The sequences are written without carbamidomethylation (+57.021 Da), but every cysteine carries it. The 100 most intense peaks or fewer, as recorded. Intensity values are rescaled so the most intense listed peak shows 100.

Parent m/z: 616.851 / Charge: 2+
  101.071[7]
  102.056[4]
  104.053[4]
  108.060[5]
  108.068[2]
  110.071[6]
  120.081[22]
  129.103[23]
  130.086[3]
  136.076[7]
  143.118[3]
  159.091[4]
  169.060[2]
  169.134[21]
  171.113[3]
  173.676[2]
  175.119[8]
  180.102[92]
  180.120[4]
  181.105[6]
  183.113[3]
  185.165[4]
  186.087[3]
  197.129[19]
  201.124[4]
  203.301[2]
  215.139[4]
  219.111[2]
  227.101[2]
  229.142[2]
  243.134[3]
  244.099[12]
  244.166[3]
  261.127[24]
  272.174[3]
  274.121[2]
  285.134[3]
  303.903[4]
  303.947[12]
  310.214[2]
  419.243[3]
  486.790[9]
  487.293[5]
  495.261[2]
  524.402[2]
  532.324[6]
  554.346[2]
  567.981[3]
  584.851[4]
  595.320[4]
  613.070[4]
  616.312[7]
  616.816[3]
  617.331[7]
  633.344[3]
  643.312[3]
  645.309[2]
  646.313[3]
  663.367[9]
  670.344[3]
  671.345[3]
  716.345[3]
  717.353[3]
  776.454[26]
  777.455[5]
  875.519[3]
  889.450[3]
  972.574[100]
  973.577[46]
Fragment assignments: y1 +R (175.12), y3 +IM (419.24), y4 +I (532.32), y5 +M (663.37), y6 +I (776.45), y7 +V (875.52), y8 +P (972.57), y8²⁺ (486.79), b2 +LM(ox) (261.13), b2-CH4SO (197.13), precursor-CH4SO²⁺ (584.85), int(PVI) (310.21), imm M (104.05), y8²⁺ M+1 (487.29), y6 M+1 (777.46), y8 M+1 (973.58)
ID: LM(ox)PVIMIIMR [99%]
Modified residues: oxidation on M2 | Elemental formula: C55H101N13O12S3 | Cleavages seen: 7 of 9 | Species: Mus musculus | Stretches of unproven order: L1-M2, I8-M9

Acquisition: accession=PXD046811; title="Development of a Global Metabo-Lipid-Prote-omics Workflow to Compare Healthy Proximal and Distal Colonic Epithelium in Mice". The sample derives from Mus musculus. Sample conditions: genotype: wild type; health: healthy. The digestion used trypsin. Fragmentation was carried out by HCD, with Q Exactive HF-X as the instrument.